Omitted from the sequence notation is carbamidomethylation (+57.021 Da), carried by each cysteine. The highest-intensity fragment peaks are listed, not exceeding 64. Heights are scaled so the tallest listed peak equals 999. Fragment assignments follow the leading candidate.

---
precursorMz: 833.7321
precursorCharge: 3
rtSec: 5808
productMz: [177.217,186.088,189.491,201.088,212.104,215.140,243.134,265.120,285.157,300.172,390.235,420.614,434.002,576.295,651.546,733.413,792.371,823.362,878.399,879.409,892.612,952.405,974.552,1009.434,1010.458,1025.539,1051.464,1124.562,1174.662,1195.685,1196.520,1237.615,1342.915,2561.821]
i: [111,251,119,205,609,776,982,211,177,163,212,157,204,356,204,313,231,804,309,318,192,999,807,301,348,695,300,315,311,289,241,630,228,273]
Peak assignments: 390.235 (y(4)), 576.295 (y(6) +GE), 823.362 (y(8) +SC), 952.405 (y(9) +E), 1051.464 (y(10) +V), 243.134 (b(2) +IE), 1237.615 (b(11)), 215.140 (a(2)), 212.104 (int(PN)), 300.172 (int(IW))
Interpretation: IEIWVMHDVGGPNVESCGEGSVK
P(correct): 0.90
Close rivals: none found
Modifications: only the fixed ones; Elemental formula: C107H167N29O36S2; Calculated mass: 2498.1570 Da; Matched intensity: 46%; Bond coverage: 7 of 22; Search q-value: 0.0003; Protein: ADP-ribosyl cyclase/cyclic ADP-ribose hydrolase 2 (Bst1, Q64277); Precursor neutral mass: 2498.174 Da; Residues whose order the peaks leave open: I1-E2, I3-G11, P12-N13, S16-C17, G18-E19, G20-K23

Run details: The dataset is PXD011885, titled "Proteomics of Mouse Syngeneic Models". Taxonomy: Mus musculus. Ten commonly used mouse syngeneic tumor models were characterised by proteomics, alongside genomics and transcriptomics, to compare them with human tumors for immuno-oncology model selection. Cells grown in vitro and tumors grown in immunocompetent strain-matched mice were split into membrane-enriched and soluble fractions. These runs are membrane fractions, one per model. Recorded for this sample: strain: RENCA; tumor type: renal cancer; extract: membrane-enriched fraction. Enzymatic digestion was performed using trypsin. The peptide ions were fragmented by HCD; the mass spectrometer was Q Exactive.